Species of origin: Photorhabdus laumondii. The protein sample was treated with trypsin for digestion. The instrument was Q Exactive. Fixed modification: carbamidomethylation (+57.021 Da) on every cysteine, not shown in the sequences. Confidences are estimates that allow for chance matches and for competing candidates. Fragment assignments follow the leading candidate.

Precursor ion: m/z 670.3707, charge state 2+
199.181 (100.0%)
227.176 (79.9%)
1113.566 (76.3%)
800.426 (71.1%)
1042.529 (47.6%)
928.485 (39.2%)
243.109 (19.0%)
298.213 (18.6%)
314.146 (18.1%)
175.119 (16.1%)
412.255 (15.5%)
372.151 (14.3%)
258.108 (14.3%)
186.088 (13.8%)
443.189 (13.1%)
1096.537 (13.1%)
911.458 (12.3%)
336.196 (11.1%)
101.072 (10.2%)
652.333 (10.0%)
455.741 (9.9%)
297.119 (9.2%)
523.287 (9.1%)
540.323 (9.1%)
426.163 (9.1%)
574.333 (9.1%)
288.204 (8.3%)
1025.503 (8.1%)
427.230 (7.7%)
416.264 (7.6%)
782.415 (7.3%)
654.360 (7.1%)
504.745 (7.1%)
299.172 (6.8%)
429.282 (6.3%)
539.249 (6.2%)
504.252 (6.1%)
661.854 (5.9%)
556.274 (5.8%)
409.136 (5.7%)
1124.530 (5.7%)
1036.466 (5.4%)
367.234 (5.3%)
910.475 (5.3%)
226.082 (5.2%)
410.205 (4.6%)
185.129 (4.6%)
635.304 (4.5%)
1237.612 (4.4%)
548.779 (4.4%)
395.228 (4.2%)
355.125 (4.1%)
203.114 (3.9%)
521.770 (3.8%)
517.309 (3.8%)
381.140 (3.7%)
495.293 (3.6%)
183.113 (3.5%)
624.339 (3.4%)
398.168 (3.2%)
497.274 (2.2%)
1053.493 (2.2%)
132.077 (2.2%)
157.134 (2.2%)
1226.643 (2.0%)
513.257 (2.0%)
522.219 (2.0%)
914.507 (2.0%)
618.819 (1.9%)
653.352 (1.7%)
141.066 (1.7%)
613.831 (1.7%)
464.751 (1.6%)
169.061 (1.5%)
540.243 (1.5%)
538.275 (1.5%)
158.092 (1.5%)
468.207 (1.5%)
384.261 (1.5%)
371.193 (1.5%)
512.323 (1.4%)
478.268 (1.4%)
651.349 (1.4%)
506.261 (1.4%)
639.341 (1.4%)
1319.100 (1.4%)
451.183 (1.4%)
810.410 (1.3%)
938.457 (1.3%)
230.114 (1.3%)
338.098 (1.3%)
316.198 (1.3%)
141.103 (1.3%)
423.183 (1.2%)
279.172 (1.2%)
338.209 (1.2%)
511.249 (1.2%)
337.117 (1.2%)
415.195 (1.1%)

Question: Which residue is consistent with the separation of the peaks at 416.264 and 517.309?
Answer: The match is threonine (T): gap 101.045, residue mass 101.048.

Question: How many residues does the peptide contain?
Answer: 12 residues long.

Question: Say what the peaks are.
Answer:
* 101.072 = Q immonium
* 157.134 = internal-LA-CO
* 158.092 = y1-NH3
* 175.119 = y1
* 185.129 = internal-LA
* 186.088 = internal-AN
* 199.181 = a2
* 227.176 = b2
* 230.114 = internal-TQ
* 243.109 = internal-NQ
* 258.108 = internal-QE
* 288.204 = y2
* 298.213 = b3
* 299.172 = internal-LAN
* 314.146 = internal-ANQ
* 336.196 = y6²⁺
* 372.151 = internal-NQE
* 384.261 = a4
* 395.228 = b4-NH3
* 412.255 = b4
* 416.264 = y3
* 427.230 = internal-LANQ
* 443.189 = internal-ANQE
* 455.741 = y8-H2O²⁺
* 464.751 = y8²⁺
* 497.274 = internal-PGTQI
* 512.323 = a5
* 513.257 = y9-NH3²⁺
* 517.309 = y4
* 521.770 = y9²⁺
* 523.287 = b5-NH3
* 540.323 = b5
* 548.779 = y10-NH3²⁺
* 574.333 = y5
* 613.831 = y11²⁺
* 651.349 = b6-H2O
* 652.333 = b6-NH3
* 654.360 = y6-NH3
* 661.854 = parent-NH3²⁺
* 782.415 = y7-H2O
* 800.426 = y7
* 910.475 = y8-H2O
* 911.458 = y8-NH3
* 928.485 = y8
* 1025.503 = y9-NH3
* 1042.529 = y9
* 1096.537 = y10-NH3
* 1113.566 = y10
* 1226.643 = y11

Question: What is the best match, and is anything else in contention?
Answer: LLANQEPGTQIR [99%]